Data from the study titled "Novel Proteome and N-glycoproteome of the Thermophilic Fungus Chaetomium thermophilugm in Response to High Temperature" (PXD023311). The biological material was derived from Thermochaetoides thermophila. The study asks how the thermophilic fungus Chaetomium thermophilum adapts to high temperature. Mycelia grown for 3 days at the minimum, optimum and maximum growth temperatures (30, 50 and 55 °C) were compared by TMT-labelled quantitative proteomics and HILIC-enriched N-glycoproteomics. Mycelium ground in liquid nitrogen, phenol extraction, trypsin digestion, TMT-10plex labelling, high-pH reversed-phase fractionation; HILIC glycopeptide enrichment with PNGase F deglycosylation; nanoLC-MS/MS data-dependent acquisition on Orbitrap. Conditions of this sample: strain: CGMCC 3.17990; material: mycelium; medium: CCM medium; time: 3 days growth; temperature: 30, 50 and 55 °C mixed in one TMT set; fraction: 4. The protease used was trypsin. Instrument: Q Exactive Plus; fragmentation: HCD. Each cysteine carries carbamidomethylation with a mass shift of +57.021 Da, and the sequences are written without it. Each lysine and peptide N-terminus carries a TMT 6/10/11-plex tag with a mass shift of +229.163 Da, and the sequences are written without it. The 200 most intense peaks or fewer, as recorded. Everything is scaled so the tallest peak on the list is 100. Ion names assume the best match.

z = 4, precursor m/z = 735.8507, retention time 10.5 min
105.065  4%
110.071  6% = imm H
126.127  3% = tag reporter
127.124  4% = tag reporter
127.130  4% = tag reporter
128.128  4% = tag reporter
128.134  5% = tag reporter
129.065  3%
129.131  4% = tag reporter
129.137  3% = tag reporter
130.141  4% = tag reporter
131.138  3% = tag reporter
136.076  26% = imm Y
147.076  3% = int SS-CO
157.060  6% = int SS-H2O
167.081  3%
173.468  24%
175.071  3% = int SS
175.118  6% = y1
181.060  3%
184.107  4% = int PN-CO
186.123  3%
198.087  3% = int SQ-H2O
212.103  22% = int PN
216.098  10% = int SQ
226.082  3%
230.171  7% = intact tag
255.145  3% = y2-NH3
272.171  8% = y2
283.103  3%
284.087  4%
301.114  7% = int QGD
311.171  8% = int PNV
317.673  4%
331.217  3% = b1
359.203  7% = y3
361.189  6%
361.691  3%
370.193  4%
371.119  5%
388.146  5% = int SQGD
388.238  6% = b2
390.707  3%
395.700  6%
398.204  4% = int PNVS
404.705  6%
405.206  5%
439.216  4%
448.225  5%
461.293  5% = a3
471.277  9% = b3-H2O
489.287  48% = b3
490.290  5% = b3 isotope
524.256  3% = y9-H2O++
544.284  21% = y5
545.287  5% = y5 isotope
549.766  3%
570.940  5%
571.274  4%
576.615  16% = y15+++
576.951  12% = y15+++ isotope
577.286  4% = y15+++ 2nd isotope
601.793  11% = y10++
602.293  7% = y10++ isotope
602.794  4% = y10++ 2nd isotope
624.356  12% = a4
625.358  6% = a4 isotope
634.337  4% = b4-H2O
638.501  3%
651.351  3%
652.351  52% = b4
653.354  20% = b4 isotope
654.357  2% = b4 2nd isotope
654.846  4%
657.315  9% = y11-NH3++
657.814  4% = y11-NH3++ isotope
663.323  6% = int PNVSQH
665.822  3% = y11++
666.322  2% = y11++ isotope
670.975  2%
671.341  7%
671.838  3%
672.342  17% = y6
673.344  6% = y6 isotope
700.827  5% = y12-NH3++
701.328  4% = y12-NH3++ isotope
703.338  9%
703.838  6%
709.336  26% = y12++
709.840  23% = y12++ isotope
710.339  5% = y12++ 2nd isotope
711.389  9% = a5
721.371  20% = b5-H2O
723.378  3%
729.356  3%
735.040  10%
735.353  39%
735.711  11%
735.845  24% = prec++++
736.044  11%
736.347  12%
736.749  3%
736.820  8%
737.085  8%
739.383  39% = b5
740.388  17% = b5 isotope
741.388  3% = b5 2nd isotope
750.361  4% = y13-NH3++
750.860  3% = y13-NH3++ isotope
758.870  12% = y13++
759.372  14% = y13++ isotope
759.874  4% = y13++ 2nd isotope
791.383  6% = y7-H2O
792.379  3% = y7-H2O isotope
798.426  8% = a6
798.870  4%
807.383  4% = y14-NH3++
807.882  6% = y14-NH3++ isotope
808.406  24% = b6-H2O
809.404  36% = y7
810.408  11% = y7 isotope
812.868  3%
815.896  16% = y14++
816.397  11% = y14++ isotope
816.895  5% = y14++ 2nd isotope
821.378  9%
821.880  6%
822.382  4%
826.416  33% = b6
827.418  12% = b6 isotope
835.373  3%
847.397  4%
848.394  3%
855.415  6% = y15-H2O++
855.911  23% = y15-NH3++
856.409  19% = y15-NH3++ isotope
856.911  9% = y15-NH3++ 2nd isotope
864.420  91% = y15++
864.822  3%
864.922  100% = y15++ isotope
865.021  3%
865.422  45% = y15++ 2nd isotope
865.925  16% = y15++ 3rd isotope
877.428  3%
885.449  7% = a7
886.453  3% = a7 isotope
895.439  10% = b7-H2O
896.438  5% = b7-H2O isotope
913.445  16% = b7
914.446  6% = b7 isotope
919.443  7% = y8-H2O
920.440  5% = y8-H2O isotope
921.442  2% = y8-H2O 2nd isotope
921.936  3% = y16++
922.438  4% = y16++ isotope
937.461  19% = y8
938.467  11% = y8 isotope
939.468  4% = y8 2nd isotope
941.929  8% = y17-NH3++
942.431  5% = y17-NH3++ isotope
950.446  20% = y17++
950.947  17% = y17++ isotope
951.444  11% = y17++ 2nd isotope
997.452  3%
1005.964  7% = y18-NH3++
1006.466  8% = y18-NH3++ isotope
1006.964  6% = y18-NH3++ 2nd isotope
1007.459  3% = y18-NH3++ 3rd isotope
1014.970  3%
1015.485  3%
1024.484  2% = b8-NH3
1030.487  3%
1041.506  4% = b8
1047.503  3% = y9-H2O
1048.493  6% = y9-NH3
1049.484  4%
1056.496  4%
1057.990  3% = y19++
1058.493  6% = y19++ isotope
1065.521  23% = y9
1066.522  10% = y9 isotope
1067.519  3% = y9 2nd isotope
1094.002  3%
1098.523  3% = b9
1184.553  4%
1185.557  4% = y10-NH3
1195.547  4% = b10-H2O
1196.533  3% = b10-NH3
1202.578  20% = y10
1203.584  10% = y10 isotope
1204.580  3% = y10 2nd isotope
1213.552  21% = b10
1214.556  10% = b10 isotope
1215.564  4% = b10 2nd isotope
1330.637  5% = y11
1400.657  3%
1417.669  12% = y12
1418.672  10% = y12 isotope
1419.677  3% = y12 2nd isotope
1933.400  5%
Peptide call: TGTYSSSQGDPNVSQHQQHQGQSPR [firm, 99%]
PTMs: only the fixed ones; Bond coverage: 23 of 24; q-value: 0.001; Source protein: Putative WD repeat protein (CTHT_0047760, G0SAT9); Residues: 13-37; Protein's organism: Chaetomium thermophilum; Measured neutral mass: 2939.374 Da; Stretches of unproven order: G21-Q22